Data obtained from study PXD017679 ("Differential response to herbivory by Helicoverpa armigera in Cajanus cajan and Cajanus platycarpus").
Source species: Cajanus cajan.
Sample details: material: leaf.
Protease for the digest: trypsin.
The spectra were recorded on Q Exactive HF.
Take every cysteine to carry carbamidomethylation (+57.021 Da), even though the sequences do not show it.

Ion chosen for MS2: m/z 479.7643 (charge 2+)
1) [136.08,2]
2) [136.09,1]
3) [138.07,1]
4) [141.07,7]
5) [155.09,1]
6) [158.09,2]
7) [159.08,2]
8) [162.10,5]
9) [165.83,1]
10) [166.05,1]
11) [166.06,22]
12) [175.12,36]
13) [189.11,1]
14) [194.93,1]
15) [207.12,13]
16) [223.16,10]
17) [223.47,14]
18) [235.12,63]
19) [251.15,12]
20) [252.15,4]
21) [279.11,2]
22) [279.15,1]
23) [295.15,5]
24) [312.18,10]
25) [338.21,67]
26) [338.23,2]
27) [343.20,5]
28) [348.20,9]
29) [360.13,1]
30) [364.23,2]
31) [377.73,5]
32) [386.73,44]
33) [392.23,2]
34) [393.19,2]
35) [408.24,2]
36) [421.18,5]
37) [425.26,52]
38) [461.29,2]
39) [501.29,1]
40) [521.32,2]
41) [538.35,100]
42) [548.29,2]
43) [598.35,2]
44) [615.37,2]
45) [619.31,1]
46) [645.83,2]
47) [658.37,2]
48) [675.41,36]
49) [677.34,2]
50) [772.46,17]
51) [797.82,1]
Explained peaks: 175.12 y1 +R, 312.18 y2 +H, 425.26 y3 +I, 538.35 y4 +I, 675.41 y5 +H, 338.21 y5²⁺, 772.46 y6 +P, 386.73 y6²⁺, 421.18 b4, 158.09 y1-NH3, 295.15 y2-NH3, 408.24 y3-NH3, 521.32 y4-NH3, 658.37 y5-NH3, 159.08 a2, 393.19 a4, 207.12 internal PH-CO, 223.16 internal HI-CO, 235.12 internal PH, 251.15 internal HI, 348.20 internal PHI, 364.23 internal HII, 461.29 internal PHII, 501.29 internal HIIH, 598.35 internal PHIIH
Peptide candidates:
1. ADPHIIHR (very high, 99%)
PTMs: none
Calculated mass: 957.5144 Da
Precursor mass error: -0.4 ppm
Cleavages seen: 6 of 7
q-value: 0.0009
Stretches of unproven order: A1-D2